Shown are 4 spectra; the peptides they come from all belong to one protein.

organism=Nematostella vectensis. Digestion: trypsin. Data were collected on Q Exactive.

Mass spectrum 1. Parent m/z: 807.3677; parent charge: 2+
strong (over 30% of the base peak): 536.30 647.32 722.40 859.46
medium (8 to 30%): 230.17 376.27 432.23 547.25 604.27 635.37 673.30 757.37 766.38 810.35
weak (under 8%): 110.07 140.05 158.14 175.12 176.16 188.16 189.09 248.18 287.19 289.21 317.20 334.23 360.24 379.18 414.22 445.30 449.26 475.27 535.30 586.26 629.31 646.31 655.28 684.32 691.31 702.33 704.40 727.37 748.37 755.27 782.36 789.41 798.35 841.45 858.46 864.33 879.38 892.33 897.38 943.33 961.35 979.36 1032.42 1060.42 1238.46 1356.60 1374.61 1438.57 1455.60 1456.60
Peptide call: (+229.16)-SDDGC(+47.98)HSVC(+57.02)K(+229.16)
P(correct): 0.90
Peak identities: 110.07: imm. H, 230.17: tag ion, 289.21: a1, 317.20: b1, 376.27: y1, 414.22: b2-H2O, 432.23: b2, 536.30: y2, 547.25: b3, 586.26: b4-H2O, 604.27: b4, 635.37: y3, 704.40: y4-H2O, 722.40: y4, 755.27: b5, 798.35: precursor-H2O(2+), 841.45: y5-H2O, 859.46: y5, 864.33: a6, 892.33: b6, 961.35: b7-H2O, 979.36: b7, 1060.42: b8-H2O, 1238.46: b9

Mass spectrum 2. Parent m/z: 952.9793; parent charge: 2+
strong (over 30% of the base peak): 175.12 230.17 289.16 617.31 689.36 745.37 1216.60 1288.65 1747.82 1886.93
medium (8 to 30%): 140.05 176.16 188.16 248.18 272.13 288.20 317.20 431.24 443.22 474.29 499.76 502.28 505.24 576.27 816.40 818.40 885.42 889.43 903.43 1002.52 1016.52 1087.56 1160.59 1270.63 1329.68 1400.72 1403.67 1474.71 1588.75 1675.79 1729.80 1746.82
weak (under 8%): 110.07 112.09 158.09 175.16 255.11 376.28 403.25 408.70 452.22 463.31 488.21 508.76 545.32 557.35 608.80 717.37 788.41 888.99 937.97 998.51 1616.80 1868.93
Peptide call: (+229.16)-SNADQASLAELASENR
P(correct): 0.99
Peak identities: 112.09: imm. R-NH3, 158.09: y1-NH3, 175.12: y1, 230.17: tag ion, 272.13: y2-NH3, 289.16: y2, 317.20: b1, 403.25: a2, 431.24: b2, 474.29: a3, 488.21: y4-NH3, 502.28: b3, 505.24: y4, 576.27: y5, 617.31: b4, 689.36: y6, 717.37: a5, 745.37: b5, 788.41: a6, 816.40: b6, 818.40: y7, 885.42: b7-H2O, 889.43: y8, 903.43: b7, 998.51: b8-H2O, 1002.52: y9, 1016.52: b8, 1087.56: b9, 1160.59: y11, 1216.60: b10, 1270.63: y12-H2O, 1288.65: y12, 1329.68: b11, 1400.72: b12, 1403.67: y13, 1474.71: y14, 1588.75: y15, 1616.80: b14

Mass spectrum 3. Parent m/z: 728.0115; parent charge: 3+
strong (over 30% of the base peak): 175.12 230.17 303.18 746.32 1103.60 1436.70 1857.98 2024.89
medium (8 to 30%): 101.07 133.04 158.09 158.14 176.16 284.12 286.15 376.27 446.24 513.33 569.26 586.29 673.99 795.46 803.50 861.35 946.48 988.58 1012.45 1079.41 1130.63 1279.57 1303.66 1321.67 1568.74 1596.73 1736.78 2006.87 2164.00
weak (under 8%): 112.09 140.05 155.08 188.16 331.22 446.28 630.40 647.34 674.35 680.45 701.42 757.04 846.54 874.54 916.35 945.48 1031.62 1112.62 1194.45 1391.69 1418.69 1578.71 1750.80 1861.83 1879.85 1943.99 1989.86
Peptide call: (+229.16)-TDK(+229.16)ANDW(+31.99)DC(+57.02)PGEQR
P(correct): 0.90
Peak identities: 101.07: imm. Q, 112.09: imm. R-NH3, 133.04: imm. C(cam), 155.08: internal-PG, 158.09: y1-NH3, 175.12: y1, 230.17: tag ion, 284.12: internal-PGE, 286.15: y2-NH3, 303.18: y2, 331.22: b1, 446.24: b2, 569.26: y5-NH3, 586.29: y5, 746.32: y6, 803.50: b3, 846.54: a4, 861.35: y7, 874.54: b4, 988.58: b5, 1079.41: y8, 1103.60: b6, 1194.45: y9, 1303.66: b7-H2O, 1321.67: b7, 1418.69: b8-H2O, 1436.70: b8, 1568.74: a9, 1578.71: b9-H2O, 1596.73: b9, 1736.78: y12, 1750.80: b11, 1861.83: b12-H2O, 1879.85: b12

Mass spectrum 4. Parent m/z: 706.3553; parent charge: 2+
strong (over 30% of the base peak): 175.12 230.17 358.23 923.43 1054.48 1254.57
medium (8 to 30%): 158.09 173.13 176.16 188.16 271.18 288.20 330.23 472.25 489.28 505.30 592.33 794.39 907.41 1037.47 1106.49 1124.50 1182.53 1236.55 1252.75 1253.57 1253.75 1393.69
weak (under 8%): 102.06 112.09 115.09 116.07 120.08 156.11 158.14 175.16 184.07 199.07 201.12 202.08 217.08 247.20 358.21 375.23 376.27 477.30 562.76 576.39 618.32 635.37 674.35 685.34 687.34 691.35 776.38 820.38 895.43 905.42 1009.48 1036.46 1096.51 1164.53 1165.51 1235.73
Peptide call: (+229.16)-QFSDSENSIR
P(correct): 0.99
Peak identities: 102.06: imm. E, 112.09: imm. R-NH3, 120.08: imm. F, 158.09: y1-NH3, 173.13: internal-SI-CO, 175.12: y1, 184.07: internal-NS-H2O, 199.07: internal-SE-H2O, 201.12: internal-SI, 202.08: internal-NS, 217.08: internal-SE, 230.17: tag ion, 271.18: y2-NH3, 288.20: y2, 330.23: a1, 358.21: y3-NH3, 358.23: b1, 375.23: y3, 472.25: y4-NH3, 477.30: a2, 489.28: y4, 505.30: b2, 592.33: b3, 618.32: y5, 687.34: y6-H2O, 776.38: b5-H2O, 794.39: b5, 820.38: y7, 895.43: a6, 905.42: b6-H2O, 907.41: y8, 923.43: b6, 1009.48: a7, 1036.46: y9-H2O, 1037.47: b7, 1054.48: y9, 1096.51: a8, 1106.49: b8-H2O, 1124.50: b8

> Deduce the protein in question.
Uncharacterized protein (NEMVEDRAFT_v1g207973, A7S7G4).

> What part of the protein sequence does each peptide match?
QFSDSENSIR (99-108), SNADQASLAELASENR (212-227), TDKANDWDCPGEQR (288-301), SDDGCHSVCK (305-314).

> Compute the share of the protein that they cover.
The peptides cover 50 of the 1221 residues, i.e. 4%.